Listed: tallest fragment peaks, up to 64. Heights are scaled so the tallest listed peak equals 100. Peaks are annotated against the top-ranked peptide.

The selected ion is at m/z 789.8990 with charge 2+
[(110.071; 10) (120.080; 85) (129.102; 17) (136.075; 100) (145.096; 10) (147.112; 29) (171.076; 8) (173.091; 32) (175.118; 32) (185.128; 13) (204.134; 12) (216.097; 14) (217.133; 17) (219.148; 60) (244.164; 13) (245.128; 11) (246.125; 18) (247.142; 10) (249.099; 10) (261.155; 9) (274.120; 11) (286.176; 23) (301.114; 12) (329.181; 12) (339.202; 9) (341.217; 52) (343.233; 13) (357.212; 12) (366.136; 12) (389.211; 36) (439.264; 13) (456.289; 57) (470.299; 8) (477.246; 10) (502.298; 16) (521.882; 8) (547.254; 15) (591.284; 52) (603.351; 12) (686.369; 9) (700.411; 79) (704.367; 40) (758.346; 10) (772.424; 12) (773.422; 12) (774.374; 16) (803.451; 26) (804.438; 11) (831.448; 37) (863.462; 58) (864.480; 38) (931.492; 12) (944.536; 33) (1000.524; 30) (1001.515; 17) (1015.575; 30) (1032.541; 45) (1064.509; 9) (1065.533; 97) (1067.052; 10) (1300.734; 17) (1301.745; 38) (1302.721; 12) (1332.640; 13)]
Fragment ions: 120.08 (F immonium) | 129.10 (y_1-H2O+) | 147.11 (y_1+) | 204.13 (y_2+) | 219.15 (a_2+) | 247.14 (b_2+) | 301.11 (int. DNA) | 329.18 (int. TQV) | 341.22 (int. QVI) | 477.25 (y_4+) | 547.25 (b_5+) | 591.28 (y_5+) | 704.37 (y_6+) | 758.35 (b_7-H2O+) | 803.45 (y_7+) | 931.49 (y_8+) | 1032.54 (y_9+) | 1332.64 (y_12+)
Likeliest peptide: FVDNATQVINC(cam)IGK (0.99)
Precursor error: -2.4 ppm
Cleavages seen: 9 of 13
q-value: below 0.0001
Protein's organism: Mytilus edulis
Order not fixed by the main ion series: F1-V2, D3-A5, C11-I12

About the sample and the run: Taxonomy: Mytilus edulis. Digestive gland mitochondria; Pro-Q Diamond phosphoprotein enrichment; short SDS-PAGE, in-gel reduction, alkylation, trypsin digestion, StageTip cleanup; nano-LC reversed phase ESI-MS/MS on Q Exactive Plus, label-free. Conditions of this sample: material: digestive gland mitochondria; extract: phosphoprotein enrichment; treatment: hypoxia-reoxygenation (10 min anoxia, 15 min reoxygenation). Protease for the digest: trypsin.